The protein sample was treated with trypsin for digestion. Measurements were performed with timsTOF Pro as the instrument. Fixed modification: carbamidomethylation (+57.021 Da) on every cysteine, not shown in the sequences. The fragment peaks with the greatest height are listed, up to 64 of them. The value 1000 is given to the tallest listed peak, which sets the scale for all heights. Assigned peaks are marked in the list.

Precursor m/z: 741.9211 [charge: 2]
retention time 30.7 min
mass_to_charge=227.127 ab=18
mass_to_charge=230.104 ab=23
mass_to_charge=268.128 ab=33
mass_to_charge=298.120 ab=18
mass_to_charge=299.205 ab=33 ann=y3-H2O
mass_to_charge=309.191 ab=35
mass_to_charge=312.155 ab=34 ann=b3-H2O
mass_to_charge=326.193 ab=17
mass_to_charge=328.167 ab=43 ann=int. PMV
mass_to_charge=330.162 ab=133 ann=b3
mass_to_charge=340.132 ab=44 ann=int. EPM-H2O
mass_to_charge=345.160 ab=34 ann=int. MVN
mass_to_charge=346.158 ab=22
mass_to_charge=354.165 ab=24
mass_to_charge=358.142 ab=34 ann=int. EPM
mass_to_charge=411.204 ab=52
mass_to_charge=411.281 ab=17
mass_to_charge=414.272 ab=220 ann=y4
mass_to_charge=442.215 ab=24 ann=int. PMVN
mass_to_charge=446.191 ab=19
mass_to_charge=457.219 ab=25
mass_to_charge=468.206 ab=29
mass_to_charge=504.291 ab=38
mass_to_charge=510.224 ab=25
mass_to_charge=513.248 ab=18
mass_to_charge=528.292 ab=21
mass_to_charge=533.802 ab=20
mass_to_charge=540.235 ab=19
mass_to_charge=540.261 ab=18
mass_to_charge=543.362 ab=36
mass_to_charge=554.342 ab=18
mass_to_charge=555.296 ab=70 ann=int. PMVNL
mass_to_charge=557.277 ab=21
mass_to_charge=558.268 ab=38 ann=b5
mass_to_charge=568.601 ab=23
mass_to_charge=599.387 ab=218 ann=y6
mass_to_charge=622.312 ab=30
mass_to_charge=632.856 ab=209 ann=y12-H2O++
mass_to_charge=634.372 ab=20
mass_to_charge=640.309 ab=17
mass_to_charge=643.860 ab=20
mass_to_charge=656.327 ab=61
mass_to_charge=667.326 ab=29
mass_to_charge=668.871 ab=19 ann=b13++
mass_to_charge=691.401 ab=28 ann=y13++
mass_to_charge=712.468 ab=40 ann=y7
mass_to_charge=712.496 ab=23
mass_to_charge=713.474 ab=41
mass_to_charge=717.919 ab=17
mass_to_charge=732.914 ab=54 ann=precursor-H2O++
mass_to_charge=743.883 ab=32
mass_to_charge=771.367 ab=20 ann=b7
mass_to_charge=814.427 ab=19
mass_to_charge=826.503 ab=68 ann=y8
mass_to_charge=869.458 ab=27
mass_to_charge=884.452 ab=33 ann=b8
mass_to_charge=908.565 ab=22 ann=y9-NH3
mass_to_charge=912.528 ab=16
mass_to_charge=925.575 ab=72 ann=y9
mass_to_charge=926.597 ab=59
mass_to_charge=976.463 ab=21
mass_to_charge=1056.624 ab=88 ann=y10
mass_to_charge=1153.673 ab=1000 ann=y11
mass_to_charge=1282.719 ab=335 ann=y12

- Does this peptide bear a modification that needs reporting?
  No, none to report.

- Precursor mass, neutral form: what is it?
  The expression (m/z − 1.00728) × 2 evaluates to 1481.828 Da.

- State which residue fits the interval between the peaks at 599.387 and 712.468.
  The two peaks differ by 113.081; this matches leucine or isoleucine (L/I), residue mass 113.084.

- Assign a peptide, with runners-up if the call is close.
  TVEPMVNLGKPAVK
Estimated confidence: secure, 99%

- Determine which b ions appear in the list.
  b3, b5, b7, b8 and b13.

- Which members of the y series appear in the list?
  y4, y6, y7, y8, y9, y10, y11, y12 and y13.

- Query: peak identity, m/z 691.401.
  m/z 691.401 = y13++; the last 13 residues (VEPMVNLGKPAVK), charge 2+.

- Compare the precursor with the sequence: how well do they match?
  Calc. m/z 741.9211, error 0.0 ppm.